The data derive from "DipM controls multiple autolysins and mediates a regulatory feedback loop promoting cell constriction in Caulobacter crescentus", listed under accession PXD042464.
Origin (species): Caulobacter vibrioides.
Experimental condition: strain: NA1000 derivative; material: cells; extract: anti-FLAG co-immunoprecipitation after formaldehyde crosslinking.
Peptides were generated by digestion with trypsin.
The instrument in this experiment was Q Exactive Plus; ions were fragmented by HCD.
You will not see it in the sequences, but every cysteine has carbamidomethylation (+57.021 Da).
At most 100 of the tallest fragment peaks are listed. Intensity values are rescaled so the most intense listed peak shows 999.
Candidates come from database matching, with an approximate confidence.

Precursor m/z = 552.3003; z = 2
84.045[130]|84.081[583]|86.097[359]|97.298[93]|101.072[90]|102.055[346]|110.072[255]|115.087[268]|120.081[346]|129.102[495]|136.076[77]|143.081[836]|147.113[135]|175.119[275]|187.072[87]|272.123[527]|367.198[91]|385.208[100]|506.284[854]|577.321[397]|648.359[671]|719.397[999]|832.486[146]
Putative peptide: AAELAAAPPHR
Probability: 99%
Alternatives: none found
Modified residues: none
Elemental formula: C48H78N16O14
Calculated mass: 1102.5883 Da
Error: -2.1 ppm
Bond coverage: 7 of 10
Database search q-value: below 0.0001
Protein's organism: Caulobacter vibrioides
Neutral mass: 1102.586 Da
Order taken from the database: P8-H10
Identified fragments: imm(E-H2O) (84.045) | imm(L/I) (86.097) | imm(E) (102.055) | imm(H) (110.072) | a_2 (115.087) | b_2 (143.081) | y_1 (175.119) | b_3 (272.123) | b_4-H2O (367.198) | b_4 (385.208) | y_4 (506.284) | y_5 (577.321) | y_6 (648.359) | y_7 (719.397) | y_8 (832.486)